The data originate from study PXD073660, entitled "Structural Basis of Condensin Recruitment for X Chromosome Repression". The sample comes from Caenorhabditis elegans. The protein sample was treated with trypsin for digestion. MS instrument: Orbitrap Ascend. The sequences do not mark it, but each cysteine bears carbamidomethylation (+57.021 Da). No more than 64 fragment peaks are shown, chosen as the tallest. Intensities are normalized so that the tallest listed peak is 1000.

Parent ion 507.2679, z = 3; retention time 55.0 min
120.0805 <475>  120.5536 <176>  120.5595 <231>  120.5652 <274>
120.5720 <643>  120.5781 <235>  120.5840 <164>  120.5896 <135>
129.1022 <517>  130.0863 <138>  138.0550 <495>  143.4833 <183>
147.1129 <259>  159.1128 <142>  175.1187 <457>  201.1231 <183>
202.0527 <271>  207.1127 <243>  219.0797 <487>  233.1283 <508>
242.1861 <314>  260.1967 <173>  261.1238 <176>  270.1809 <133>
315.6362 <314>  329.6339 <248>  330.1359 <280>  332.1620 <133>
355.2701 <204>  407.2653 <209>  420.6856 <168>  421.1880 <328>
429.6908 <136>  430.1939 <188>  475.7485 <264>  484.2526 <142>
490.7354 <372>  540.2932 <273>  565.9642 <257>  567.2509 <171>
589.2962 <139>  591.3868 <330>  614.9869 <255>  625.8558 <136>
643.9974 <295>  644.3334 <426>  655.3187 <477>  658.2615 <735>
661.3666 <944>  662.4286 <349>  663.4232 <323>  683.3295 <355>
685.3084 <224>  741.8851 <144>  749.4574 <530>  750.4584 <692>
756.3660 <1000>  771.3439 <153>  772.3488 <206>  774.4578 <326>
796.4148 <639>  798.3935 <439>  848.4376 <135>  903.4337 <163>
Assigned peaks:
- y1 +K, 147.1129
- y2 +I, 260.1967
- y3 +F, 407.2653
- y5 +AL, 591.3868
- y6 +A, 662.4286
- y7 +S, 749.4574
- b5, 658.2615
- b5++, 329.6339
- b6 +I, 771.3439
- b7++ +S, 429.6908
- y1-H2O, 129.1022
- y1-NH3, 130.0863
- y2-H2O, 242.1861
- b7-H2O++, 420.6856
- Imm-F, 120.0805
Proposed sequence: [Delta:H(2)C(2)]-EDRACISAALFIK (confidence 0.50)